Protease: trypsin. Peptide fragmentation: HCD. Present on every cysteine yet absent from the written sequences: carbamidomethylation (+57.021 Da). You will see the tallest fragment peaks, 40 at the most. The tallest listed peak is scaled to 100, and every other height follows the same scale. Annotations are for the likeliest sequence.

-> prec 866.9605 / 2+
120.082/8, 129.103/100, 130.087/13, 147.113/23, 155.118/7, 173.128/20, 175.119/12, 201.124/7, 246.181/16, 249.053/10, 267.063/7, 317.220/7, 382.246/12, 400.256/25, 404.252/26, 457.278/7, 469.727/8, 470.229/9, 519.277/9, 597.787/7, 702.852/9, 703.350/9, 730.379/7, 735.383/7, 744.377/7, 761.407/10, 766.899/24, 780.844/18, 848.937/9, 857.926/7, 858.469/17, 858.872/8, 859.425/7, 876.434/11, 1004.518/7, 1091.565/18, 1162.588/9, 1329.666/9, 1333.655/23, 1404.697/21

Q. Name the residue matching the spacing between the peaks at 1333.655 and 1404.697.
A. A residue mass of 71.037, that of alanine (A), matches the observed gap of 71.042.

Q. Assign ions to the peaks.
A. 129.10 y1-18 | 130.09 y1-17 | 147.11 y1 | 173.13 a2 | 201.12 b2 | 246.18 y2 | 317.22 y3 | 382.25 b4-18 | 400.26 b4 | 404.25 y4 | 457.28 b5 | 519.28 y5 | 702.85 y14(2+) | 703.35 y14(2+) iso1 | 744.38 b15(2+) | 761.41 y7 | 766.90 y15(2+) | 876.43 y8 | 1004.52 y9 | 1091.57 y10 | 1162.59 y11 | 1329.67 b13 | 1333.66 y13 | 1404.70 y14

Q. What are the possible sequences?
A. SLKAGNASKDEIDSAVK
Confidence: firm, 99%

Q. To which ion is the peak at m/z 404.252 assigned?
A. m/z 404.252, ion y4, the last 4 residues (SAVK), charge 1+.

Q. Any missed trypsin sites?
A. Missed cleavages: 2; C-terminal to K3 and K9.